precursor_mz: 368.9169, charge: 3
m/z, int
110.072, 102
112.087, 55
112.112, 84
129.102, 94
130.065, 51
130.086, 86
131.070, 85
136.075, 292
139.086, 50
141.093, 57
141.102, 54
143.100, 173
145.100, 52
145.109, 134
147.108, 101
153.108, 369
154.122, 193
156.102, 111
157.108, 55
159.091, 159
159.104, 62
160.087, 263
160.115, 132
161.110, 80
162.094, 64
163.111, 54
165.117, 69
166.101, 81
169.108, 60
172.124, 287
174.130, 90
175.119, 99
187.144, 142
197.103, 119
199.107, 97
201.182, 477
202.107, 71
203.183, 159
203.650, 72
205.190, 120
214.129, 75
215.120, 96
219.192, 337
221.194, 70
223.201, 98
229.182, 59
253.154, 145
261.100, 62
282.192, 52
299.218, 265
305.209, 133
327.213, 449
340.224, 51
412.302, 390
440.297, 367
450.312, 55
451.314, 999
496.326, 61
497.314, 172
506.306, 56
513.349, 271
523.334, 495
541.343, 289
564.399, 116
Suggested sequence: RGILTLK[iTRAQ8plex], 98%
Modified residues: an iTRAQ 8-plex tag on K7; Formula: C43[13C]7H93N14[15N]O12; Monoisotopic mass: 1103.7333 Da; Explained intensity: 40%; Cleavages seen: 5 of 6; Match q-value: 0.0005; Measured neutral mass: 1103.729 Da; Stretches of unproven order: R1-G2
Peak identities:
  112.087 imm R-NH3
  197.103 b2-NH3+
  214.129 b2+
  299.218 a3+
  305.209 whole tag
  327.213 b3+
  412.302 a4+
  440.297 b4+
  451.314 y1+
  513.349 a5+
  523.334 b5-H2O+
  541.343 b5+
  564.399 y2+

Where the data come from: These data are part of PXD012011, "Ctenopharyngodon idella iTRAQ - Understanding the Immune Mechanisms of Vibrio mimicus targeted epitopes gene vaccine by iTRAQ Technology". Organism(s): Ctenopharyngodon idella. The enzyme used for digestion was trypsin. What were the spectra measured on? Q Exactive.